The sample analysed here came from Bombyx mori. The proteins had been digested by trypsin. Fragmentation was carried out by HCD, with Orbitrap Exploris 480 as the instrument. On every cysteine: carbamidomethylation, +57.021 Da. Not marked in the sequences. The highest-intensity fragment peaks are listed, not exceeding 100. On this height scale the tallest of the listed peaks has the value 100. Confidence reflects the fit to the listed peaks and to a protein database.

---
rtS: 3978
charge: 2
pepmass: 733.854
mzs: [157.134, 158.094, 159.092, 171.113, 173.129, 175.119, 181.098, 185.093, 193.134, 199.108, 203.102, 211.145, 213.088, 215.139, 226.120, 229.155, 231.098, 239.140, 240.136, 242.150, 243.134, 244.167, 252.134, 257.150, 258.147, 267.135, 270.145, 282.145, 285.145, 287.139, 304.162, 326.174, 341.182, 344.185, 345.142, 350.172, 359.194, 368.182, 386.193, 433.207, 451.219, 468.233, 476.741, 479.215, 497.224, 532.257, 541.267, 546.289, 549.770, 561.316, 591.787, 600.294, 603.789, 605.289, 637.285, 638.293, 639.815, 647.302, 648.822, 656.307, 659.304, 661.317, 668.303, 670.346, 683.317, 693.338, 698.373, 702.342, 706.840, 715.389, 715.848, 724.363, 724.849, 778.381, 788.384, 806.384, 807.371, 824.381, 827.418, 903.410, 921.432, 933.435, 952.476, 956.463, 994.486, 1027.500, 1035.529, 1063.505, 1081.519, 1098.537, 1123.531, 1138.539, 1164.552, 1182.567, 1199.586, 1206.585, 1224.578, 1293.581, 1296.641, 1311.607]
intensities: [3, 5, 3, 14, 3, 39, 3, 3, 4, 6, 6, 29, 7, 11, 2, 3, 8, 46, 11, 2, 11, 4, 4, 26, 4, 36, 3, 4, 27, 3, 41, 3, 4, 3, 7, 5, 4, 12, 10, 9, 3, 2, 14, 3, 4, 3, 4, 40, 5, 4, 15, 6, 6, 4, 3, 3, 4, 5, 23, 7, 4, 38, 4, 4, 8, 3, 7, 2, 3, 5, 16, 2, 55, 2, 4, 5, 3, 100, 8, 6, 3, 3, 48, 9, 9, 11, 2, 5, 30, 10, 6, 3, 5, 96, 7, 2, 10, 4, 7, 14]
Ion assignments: 175.119 y1 +R; 304.162 y2 +E; 433.207 y3 +E; 546.289 y4 +L; 661.317 y5 +D; 824.381 y6 +Y; 952.476 y7 +K; 476.741 y7++; 1081.519 y8 +E; 541.267 y8++; 1182.567 y9 +T; 591.787 y9++; 1311.607 y10 +E; 656.307 y10++; 285.145 b2 +[Acetyl]-LE; 386.193 b3 +T; 158.094 y1-NH3; 287.139 y2-NH3; 468.233 y7-NH3++; 1063.505 y8-H2O; 532.257 y8-H2O++; 1164.552 y9-H2O; 647.302 y10-H2O++; 267.135 b2-H2O; 368.182 b3-H2O; 497.224 b4-H2O; 788.384 b6-H2O; 903.410 b7-H2O; 257.150 a2; 724.849 precursor-H2O++; 203.102 internal ET-CO; 213.088 internal ET-H2O; 215.139 internal LE-CO; 231.098 internal ET; 240.136 internal EK-H2O; 243.134 internal LE; 258.147 internal EK; 341.182 internal TEK-H2O; 359.194 internal TEK
Ranked matches:
- [Acetyl]-LETEKYDLEER (prob. 90%)
Chemical formula: C63H99N15O25 | Calculated mass: 1465.6937 Da | Intensity explained: 67% | Cleavages seen: 10 of 10 | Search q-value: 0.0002 | Protein match: Troponin T (692913, A0A8R2C620) | Taxon: Bombyx mori | Precursor neutral mass: 1465.693 Da